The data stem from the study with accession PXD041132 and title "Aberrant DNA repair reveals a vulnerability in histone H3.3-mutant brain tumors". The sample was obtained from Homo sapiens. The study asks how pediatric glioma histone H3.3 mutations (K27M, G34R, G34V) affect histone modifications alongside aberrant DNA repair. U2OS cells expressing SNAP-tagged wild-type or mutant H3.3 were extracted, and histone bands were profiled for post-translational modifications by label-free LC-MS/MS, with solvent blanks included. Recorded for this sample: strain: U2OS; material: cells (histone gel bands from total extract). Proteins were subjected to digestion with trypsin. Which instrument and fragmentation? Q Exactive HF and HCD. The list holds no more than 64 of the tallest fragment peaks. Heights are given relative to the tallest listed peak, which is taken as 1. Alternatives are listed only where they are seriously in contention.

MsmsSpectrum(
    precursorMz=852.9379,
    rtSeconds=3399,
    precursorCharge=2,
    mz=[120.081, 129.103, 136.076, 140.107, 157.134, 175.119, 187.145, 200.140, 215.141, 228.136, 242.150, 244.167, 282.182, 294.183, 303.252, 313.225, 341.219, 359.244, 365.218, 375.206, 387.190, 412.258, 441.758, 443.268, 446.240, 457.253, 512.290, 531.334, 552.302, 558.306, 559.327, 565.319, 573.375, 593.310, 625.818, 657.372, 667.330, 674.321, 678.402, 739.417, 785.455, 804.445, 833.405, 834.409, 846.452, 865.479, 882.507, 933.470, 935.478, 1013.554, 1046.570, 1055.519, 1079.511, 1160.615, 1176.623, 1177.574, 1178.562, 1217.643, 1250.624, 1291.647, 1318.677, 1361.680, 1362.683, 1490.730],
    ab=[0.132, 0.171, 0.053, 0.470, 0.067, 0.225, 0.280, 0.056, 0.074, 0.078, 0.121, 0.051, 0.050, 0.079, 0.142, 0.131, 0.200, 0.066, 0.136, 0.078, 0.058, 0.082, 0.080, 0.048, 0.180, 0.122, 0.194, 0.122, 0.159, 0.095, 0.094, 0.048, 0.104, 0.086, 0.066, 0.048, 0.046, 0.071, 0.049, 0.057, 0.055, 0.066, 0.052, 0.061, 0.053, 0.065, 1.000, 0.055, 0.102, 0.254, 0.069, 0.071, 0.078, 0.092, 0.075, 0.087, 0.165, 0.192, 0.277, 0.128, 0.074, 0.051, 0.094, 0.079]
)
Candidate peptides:
#1 TLGDTGFMPPDK[Propionyl]ITR - 0.90
Modifications: propionylation on K12
Monoisotopic mass: 1703.8553 Da
Bonds covered: 9 of 14
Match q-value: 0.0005
Source protein: Serine/threonine-protein phosphatase PGAM5, mitochondrial (PGAM5, Q96HS1)
Neutral mass: 1703.861 Da
Assignments: 120.08 (imm F), 175.12 (y1), 187.15 (a2), 215.14 (b2), 244.17 (a3), 387.19 (b4), 441.76 (y7²⁺), 573.38 (y4), 674.32 (b7-H2O), 785.46 (y6), 865.48 (y7-NH3), 882.51 (y7), 1013.55 (y8), 1160.62 (y9), 1217.64 (y10), 1318.68 (y11), 1490.73 (y13)